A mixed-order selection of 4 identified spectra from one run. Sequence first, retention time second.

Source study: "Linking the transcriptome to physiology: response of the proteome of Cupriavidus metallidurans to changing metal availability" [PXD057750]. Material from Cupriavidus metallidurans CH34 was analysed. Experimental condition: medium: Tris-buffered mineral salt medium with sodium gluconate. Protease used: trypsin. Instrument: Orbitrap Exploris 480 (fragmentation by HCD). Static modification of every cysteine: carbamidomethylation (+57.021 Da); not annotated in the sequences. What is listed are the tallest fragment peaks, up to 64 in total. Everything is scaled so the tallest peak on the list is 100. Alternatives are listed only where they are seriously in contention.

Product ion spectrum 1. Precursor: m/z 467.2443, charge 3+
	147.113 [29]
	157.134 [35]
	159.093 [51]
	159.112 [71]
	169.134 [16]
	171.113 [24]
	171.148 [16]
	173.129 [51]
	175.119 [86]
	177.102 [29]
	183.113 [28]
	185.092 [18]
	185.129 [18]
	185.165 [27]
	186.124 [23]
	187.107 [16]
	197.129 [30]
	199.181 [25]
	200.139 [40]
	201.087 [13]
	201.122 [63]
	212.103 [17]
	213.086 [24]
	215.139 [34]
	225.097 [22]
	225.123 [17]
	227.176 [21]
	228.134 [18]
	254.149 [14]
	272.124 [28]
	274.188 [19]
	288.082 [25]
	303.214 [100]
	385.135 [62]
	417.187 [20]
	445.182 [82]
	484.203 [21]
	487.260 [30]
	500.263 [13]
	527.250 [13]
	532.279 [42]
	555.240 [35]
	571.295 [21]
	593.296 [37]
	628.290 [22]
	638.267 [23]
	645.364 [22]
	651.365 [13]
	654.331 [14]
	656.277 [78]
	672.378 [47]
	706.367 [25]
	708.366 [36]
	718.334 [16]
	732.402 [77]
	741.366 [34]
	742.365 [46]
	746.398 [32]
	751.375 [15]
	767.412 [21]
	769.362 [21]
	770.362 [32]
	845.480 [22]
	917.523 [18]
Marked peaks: y1 +R 175.12, y2 +K 303.21, y4 +ND 532.28, y5 +L 645.36, y6 +S 732.40, y7 +L 845.48, b2 +PD 213.09, b4 +GD 385.14, b5 +V 484.20, b6 +A 555.24, a2 185.09, internal GDV 272.12, internal DGD 288.08
Candidate: PDGDVALSLNDKR
Match probability: 0.99
Alternatives: n/a
Recorded at 61.3 min

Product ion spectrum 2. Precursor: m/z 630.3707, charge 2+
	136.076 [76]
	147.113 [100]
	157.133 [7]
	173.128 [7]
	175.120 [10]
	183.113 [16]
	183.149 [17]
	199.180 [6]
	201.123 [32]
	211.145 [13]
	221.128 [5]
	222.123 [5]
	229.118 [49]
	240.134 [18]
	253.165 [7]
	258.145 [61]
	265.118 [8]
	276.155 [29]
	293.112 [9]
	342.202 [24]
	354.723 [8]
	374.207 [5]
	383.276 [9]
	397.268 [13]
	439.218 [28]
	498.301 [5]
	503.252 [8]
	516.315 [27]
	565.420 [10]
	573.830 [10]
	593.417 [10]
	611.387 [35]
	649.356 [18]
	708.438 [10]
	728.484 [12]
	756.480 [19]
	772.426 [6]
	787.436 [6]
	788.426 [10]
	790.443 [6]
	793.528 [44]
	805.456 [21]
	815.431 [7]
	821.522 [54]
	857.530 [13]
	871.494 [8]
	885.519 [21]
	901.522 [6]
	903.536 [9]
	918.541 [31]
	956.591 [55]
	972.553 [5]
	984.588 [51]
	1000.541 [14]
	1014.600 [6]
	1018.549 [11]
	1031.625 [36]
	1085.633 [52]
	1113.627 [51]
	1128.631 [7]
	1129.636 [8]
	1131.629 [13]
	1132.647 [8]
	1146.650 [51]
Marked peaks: y1 +K 147.11, y2 +E 276.16, y3 +Y 439.22, y5 +PI 649.36, y6 +R 805.46, y7 +L 918.54, y8 +L 1031.63, y8(2+) 516.32, y9 +D 1146.65, y9(2+) 573.83, b2 +LD 229.12, b3 +L 342.20, b5 +LR 611.39, b6 +P 708.44, b6(2+) 354.72, b7 +I 821.52, b8 +Y 984.59, b9 +E 1113.63, y2-H2O 258.15, y6-NH3 788.43, y7-NH3 901.52, y8-NH3 1014.60, y9-H2O 1128.63, a2 201.12, a7 793.53, a8 956.59, a9 1085.63, internal PI-CO 183.15, internal PI 211.15, internal YE-CO 265.12, internal YE 293.11, internal PIY 374.21, internal LLR 383.28, internal DLLR 498.30, internal PIYE 503.25, immonium Y 136.08, y9-H2O 13C 1129.64
Candidate: LDLLRPIYEK
Match probability: 0.99
Alternatives: n/a
Recorded at 150.0 min

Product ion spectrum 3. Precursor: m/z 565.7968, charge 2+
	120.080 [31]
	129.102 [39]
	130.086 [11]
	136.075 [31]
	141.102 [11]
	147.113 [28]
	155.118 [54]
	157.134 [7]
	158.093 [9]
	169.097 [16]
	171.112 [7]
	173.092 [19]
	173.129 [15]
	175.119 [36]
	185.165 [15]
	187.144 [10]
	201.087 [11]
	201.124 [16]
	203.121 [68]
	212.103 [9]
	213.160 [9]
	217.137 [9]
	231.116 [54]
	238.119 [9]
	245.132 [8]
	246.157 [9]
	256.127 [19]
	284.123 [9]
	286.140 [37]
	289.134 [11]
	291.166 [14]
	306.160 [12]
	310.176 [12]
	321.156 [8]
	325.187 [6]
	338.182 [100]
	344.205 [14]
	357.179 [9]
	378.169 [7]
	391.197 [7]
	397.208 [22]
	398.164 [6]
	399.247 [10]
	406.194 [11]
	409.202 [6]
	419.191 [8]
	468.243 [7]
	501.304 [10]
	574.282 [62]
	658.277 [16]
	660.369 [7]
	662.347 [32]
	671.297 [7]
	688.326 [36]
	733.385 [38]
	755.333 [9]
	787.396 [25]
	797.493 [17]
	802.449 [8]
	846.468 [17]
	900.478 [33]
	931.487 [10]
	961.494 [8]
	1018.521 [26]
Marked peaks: y1 +K 147.11, y3 +GS 291.17, y4 +D 406.19, y6 +PA 574.28, y7 +N 688.33, y8 +V 787.40, y9 +L 900.48, b2 +VM 231.12, y1-H2O 129.10, y1-NH3 130.09, y7-NH3 671.30, a2 203.12, internal PAD 284.12, internal NPAD 398.16
Candidate: VMLVNPADGSK
Match probability: 0.99
Alternatives: n/a
Recorded at 49.3 min

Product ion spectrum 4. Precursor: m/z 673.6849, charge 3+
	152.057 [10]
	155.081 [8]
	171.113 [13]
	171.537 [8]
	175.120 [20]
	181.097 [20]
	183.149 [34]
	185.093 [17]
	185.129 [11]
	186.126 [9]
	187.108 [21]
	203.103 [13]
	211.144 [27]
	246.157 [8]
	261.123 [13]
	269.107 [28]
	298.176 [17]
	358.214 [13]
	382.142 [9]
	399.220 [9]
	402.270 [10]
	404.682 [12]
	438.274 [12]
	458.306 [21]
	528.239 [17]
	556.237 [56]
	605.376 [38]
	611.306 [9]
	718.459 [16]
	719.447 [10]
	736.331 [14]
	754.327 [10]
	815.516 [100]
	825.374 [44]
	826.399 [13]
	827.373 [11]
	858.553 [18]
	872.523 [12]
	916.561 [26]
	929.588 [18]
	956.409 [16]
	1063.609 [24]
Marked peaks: y1 +R 175.12, y2 +A 246.16, y4 +VI 458.31, y5 +F 605.38, y6 +L 718.46, y7 +P 815.52, y8 +T 916.56, y9 +F 1063.61, b2 +HM 269.11, b5 +MGV 556.24, b7 +PT 754.33, b8 +A 825.37, b9 +M 956.41, b3-H2O 382.14, b7-H2O 736.33, a5 528.24, internal PL-CO 183.15, internal IA 185.13, internal PL 211.14, internal VPT 298.18, internal PLF 358.21
Candidate: HMMGVPTAMFTPLFVIAR
Match probability: 0.99
Alternatives: n/a
Recorded at 154.8 min